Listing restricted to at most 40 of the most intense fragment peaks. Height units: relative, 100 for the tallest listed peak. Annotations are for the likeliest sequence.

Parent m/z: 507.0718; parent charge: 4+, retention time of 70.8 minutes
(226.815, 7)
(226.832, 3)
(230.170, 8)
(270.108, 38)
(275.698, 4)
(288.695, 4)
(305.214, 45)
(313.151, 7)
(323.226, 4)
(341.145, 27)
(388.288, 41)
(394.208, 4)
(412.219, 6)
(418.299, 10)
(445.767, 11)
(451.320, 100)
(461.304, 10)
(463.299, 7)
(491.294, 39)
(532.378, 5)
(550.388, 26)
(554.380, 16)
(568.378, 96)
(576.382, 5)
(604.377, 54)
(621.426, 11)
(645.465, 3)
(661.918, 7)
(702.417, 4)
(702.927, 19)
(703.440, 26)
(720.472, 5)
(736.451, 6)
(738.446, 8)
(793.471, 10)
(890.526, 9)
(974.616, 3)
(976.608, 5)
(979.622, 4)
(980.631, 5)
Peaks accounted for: y1 +K[TMTpro] 451.320, y2 +V 550.388, y2++ 275.698, y3 +A 621.426, y4 +D 736.451, y5 +G 793.471, y6 +P 890.526, y6++ 445.767, y7++ +K[TMTpro] 661.918, b1 +[TMTpro]-W 491.294, b2 +L 604.377, b3 +V 703.440, b4++ +K[TMTpro] 568.378, b7++ +PGD 702.927, b8++ +A 738.446, y2-H2O 532.378, a1 463.299, a2 576.382, internal PGD 270.108, internal PGDA 341.145, internal LVK[TMTpro] 645.465, cleaved tag 305.214
Best candidate: [TMTpro]-WLVK[TMTpro]PGDAVK[TMTpro]
How sure: 99%
Close rivals: n/a
Elemental formula: C77[13C]21H160N16[15N]6O22
Monoisotopic mass: 2024.2604 Da
Explained intensity: 79%
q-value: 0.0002
From protein: Dihydrolipoamide acetyltransferase component of pyruvate dehydrogenase complex (pdhC, Q6MPR6)
Location: 31-40
Taxon: Bdellovibrio bacteriovorus
Order not fixed by the main ion series: none

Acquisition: The origin of the sample is Bdellovibrio bacteriovorus HD100. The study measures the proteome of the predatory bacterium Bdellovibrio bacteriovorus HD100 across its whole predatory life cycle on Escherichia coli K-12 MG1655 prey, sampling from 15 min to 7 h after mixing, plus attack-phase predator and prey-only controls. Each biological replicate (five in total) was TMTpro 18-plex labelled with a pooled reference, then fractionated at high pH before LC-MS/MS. Experimental condition: strain: HD100 and K-12 MG1655; material: cell pellet; genotype: wild type; medium: Ca/HEPES buffer. The enzyme used for digestion was trypsin. The mass spectrometer used for acquisition was Orbitrap Fusion Lumos.